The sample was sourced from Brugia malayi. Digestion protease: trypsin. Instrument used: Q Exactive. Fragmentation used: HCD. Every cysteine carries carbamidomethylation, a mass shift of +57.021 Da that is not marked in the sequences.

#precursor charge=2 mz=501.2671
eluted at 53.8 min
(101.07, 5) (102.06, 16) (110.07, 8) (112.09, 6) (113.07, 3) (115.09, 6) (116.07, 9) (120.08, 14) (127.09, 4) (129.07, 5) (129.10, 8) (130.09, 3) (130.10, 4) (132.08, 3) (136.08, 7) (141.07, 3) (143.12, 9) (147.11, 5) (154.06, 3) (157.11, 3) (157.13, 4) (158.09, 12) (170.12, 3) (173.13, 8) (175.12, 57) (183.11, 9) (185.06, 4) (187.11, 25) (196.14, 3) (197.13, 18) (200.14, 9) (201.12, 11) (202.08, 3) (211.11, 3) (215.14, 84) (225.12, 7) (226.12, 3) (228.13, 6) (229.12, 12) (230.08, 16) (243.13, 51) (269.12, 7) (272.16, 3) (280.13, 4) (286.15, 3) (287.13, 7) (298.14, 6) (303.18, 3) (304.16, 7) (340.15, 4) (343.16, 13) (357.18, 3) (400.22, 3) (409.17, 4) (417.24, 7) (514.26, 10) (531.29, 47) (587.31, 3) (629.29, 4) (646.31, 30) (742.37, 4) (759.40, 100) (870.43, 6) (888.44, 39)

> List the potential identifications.
IELDNLER (99%)

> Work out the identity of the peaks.
102.06 [immonium E] | 112.09 [immonium R-NH3] | 157.11 [y1-H2O] | 158.09 [y1-NH3] | 175.12 [y1] | 200.14 [NL-CO internal] | 201.12 [LD-CO internal] | 202.08 [DN-CO internal] | 215.14 [a2] | 225.12 [b2-H2O] | 228.13 [NL internal] | 229.12 [LD internal] | 230.08 [DN internal] | 243.13 [b2] | 286.15 [y2-H2O] | 287.13 [y2-NH3] | 304.16 [y2] | 343.16 [LDN internal] | 357.18 [NLE internal] | 400.22 [y3-NH3] | 417.24 [y3] | 514.26 [y4-NH3] | 531.29 [y4] | 629.29 [y5-NH3] | 646.31 [y5] | 742.37 [y6-NH3] | 759.40 [y6] | 870.43 [y7-H2O] | 888.44 [y7]